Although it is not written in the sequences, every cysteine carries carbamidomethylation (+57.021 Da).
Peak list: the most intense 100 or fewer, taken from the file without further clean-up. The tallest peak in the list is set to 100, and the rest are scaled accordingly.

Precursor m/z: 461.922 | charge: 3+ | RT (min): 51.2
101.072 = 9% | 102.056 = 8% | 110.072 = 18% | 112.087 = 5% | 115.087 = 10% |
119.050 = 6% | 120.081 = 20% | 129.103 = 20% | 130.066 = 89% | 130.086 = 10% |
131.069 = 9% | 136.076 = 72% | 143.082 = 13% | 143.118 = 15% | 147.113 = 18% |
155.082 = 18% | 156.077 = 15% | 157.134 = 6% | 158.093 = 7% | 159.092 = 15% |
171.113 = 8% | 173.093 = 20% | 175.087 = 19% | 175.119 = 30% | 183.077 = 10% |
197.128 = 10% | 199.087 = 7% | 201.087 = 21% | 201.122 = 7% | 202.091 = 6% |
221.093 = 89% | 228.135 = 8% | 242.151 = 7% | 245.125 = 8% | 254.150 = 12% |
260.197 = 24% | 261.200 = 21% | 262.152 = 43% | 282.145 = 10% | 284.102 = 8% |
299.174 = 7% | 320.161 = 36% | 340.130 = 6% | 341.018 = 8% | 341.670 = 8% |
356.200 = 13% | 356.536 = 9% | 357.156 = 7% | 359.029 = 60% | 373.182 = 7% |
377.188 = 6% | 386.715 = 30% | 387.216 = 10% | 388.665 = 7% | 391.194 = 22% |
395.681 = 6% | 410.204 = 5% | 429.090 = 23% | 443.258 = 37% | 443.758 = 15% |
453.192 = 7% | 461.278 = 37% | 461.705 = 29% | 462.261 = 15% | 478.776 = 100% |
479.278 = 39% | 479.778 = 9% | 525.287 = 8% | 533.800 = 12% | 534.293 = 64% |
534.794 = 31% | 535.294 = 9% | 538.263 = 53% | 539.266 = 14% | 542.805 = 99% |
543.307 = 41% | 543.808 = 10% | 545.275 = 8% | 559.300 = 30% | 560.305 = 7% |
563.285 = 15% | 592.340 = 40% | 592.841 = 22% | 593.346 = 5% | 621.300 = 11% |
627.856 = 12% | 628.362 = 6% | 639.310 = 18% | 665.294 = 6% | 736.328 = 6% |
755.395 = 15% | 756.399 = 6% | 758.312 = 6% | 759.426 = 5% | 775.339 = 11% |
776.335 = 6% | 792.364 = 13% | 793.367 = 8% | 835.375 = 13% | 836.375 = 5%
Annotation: 175.119 is y1 +R, 559.300 is y4 +PWT, 386.715 is y6^2 +GR, 443.258 is y7^2 +L, 478.776 is y8^2 +A, 542.805 is y9^2 +Q, 592.340 is y10^2 +V, 627.856 is y11^2 +A, 201.087 is b2 +EA, 158.093 is y1-NH3, 755.395 is y6-NH3, 533.800 is y9-H2O^2, 534.293 is y9-NH3^2, 183.077 is b2-H2O, 282.145 is b3-H2O, 410.204 is b4-H2O, 102.056 is a1, 173.093 is a2, 242.151 is ALG internal, 299.174 is AVQ internal, 101.072 is Imm-Q, 112.087 is Imm-R-NH3, 159.092 is Imm-W, 202.091 is b2 iso1, 387.216 is y6^2 iso1, 443.758 is y7^2 iso1, 479.278 is y8^2 iso1, 479.778 is y8^2 iso2, 534.794 is y9-NH3^2 iso1, 535.294 is y9-NH3^2 iso2, 543.307 is y9^2 iso1, 543.808 is y9^2 iso2, 560.305 is y4 iso1, 592.841 is y10^2 iso1, 593.346 is y10^2 iso2, 628.362 is y11^2 iso1, 756.399 is y6-NH3 iso1
Sequences that fit: {"EAVQALGRPWTR": 0.99}
Share of listed intensity explained: 42%; Source protein: RagB/SusD domain protein (PBR_2273, D8DYL5); Protein positions: 351-362; Neutral mass: 1382.744 Da; Stretches of unproven order: G7-R8, P9-T11

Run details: The sample was prepared from Segatella baroniae B14. Sample details: strain: B14; material: cells; medium: M2-B. Peptides were generated by digestion with trypsin. Setup: Q Exactive HF, HCD.